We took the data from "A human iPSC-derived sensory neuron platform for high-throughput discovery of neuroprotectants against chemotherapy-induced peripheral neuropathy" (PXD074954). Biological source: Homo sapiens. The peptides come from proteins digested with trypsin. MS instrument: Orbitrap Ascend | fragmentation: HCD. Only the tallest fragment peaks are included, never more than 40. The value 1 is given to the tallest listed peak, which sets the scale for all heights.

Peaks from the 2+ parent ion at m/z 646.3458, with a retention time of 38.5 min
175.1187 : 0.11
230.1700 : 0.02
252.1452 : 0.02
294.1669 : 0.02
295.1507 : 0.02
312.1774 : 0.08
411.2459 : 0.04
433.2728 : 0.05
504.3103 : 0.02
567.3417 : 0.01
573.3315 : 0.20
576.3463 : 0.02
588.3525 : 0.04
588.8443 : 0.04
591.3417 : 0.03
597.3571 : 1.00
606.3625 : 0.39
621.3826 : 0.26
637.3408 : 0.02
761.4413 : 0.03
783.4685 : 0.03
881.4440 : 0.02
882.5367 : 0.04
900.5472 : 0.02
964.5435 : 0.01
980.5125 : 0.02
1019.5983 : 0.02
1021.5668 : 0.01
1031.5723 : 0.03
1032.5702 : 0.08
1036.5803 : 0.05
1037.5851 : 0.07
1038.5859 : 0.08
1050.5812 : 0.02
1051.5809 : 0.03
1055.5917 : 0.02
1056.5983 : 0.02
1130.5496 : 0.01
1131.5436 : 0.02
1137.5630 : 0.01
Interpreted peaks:
- 175.1187: y1+ +R
- 312.1774: y2+ +H
- 411.2459: y3+ +V
- 621.3826: y5+ +PL
- 433.2728: b1+ +[TMTpro]-Q
- 504.3103: b2+ +A
- 881.4440: b5+ +S[Phospho]PL
- 980.5125: b6+ +V
- 294.1669: y2-H2O+
- 295.1507: y2-NH3+
- 761.4413: y7-H3PO4+
- 573.3315: b3-H3PO4+
- 783.4685: b5-H3PO4+
- 882.5367: b6-H3PO4+
- 1019.5983: b7-H3PO4+
- 597.3571: precursor-H3PO4++
- 637.3408: precursor-H2O++
Shortlist:
1. [TMTpro]-QAS[Phospho]PLVHR - 0.99
Monoisotopic mass: 1290.6770 Da; Backbone bonds with an ion: 6 of 7; Precursor neutral mass: 1290.677 Da; Stretches of unproven order: P4-L5